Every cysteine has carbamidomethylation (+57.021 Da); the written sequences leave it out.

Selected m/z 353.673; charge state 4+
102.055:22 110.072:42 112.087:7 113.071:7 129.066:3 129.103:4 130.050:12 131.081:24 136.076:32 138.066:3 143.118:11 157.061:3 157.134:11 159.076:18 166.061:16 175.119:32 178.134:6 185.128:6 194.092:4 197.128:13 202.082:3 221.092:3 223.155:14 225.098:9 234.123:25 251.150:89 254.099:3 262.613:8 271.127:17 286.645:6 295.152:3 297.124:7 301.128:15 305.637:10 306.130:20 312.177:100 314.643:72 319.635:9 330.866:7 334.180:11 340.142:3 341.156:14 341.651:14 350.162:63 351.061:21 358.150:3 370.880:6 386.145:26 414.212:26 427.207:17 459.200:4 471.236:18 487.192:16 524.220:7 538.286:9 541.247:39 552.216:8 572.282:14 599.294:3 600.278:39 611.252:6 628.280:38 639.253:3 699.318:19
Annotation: 175.119 (y1), 312.177 (y2), 427.207 (y3), 541.247 (y4), 271.127 (y4²⁺), 628.280 (y5), 314.643 (y5²⁺), 699.318 (y6), 350.162 (y6²⁺), 251.150 (b2), 414.212 (b3), 471.236 (b4), 600.278 (b5), 295.152 (y2-NH3), 524.220 (y4-NH3), 262.613 (y4-NH3²⁺), 611.252 (y5-NH3), 305.637 (y5-H2O²⁺), 306.130 (y5-NH3²⁺), 341.156 (y6-H2O²⁺), 341.651 (y6-NH3²⁺), 223.155 (a2), 572.282 (a5), 131.081 (int. AS-CO), 157.134 (int. IA-CO), 159.076 (int. AS), 185.128 (int. IA), 202.082 (int. SN), 221.092 (int. YG), 301.128 (int. HY), 358.150 (int. HYG), 487.192 (int. HYGE), 102.055 (immonium E), 110.072 (immonium H), 112.087 (immonium R-NH3), 136.076 (immonium Y)
Candidate: LHYGEIASNDHR
Certainty: 99%
Elemental formula: C60H90N20O20
Share of listed intensity explained: 78%
Bond coverage: 10 of 11
Measured neutral mass: 1410.663 Da
Residues whose order the peaks leave open: L1-H2

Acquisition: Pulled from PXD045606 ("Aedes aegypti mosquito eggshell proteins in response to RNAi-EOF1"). This sample is of Aedes aegypti aegypti origin. Sample conditions: material: eggshell from mature ovarian follicles; extract: 6 M guanidine hydrochloride extraction, gel band; time: 4 days after blood meal. The digestion used trypsin. The mass spectrometer used for acquisition was Q Exactive Plus.